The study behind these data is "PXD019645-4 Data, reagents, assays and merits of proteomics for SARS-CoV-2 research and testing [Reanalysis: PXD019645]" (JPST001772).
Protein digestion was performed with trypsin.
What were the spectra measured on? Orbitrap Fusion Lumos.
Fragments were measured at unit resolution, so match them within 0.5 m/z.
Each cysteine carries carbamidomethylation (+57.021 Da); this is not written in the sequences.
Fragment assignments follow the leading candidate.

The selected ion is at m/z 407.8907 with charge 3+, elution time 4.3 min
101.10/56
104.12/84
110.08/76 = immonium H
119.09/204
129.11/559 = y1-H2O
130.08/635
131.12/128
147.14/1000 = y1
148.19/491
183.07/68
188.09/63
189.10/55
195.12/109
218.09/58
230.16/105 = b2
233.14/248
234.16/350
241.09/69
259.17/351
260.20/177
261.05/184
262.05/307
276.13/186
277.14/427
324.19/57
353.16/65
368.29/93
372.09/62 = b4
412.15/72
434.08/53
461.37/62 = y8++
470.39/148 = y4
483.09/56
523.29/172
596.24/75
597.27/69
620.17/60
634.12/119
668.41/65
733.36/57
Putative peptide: TQAADHQPILK
Reliability: 0.99
Alternatives: none in contention
Mods: none
Error: -0.9 ppm
Share of listed intensity explained: 28%
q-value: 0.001
Residues whose order the peaks leave open: T1-Q2, D5-Q7, P8-L10